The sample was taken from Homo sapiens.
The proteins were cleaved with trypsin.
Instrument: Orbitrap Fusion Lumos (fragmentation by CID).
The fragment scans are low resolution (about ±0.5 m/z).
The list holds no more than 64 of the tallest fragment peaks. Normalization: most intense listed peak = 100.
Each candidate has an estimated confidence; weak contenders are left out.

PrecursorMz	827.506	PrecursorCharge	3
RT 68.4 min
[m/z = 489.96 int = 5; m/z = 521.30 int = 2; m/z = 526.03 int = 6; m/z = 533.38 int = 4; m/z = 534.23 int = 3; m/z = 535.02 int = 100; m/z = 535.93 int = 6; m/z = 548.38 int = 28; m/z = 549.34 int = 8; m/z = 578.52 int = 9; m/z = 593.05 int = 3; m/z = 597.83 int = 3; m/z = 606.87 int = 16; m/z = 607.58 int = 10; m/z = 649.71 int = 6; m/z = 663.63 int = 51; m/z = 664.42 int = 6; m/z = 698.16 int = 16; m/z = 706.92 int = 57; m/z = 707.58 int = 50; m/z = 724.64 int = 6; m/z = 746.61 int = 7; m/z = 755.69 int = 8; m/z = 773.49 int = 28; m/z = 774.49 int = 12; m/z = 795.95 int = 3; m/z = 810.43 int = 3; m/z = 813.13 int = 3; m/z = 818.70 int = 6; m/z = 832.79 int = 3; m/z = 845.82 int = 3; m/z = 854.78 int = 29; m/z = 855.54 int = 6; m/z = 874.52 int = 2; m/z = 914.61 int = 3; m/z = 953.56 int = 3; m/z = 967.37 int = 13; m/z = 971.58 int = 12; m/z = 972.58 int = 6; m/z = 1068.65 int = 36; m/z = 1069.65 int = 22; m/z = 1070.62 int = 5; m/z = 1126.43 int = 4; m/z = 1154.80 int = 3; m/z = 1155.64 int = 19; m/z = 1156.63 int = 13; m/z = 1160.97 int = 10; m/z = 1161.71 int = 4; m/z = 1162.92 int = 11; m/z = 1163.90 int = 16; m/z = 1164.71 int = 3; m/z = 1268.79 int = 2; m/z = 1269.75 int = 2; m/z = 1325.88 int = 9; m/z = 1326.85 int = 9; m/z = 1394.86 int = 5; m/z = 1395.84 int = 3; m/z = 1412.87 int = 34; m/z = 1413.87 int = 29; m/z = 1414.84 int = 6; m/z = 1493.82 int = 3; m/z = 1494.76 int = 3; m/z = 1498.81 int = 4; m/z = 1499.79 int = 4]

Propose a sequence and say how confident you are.
[+304.2071]-K[+304.2071]QLSFISPPTPQPK[+304.2071]
Certainty: 99%
Close rivals: none found

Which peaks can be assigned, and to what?
489.96 b3++, 533.38 b4++, 535.02 y7++, 548.38 y2+, 549.34 y2+ M+1, 578.52 y8++, 606.87 b5++, 663.63 b6++, 698.16 b7-H2O++, 706.92 b7++, 755.69 b8++, 773.49 y4+, 774.49 y4+ M+1, 854.78 b10++, 874.52 y5+, 953.56 y6-H2O+, 967.37 b12++, 971.58 y6+, 972.58 y6+ M+1, 1068.65 y7+, 1069.65 y7+ M+1, 1155.64 y8+, 1156.63 y8+ M+1, 1268.79 y9+, 1269.75 y9+ M+1, 1325.88 b6+, 1394.86 b7-H2O+, 1412.87 b7+, 1413.87 b7+ M+1

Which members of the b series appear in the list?
b3, b4, b5, b6, b7, b8, b10 and b12.

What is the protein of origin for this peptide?
U4/U6 small nuclear ribonucleoprotein Prp3 (PRPF3, O43395), residues 158 to 171.

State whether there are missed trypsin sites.
1 missed, following K1.

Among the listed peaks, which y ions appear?
y2, y4, y5, y6, y7, y8 and y9.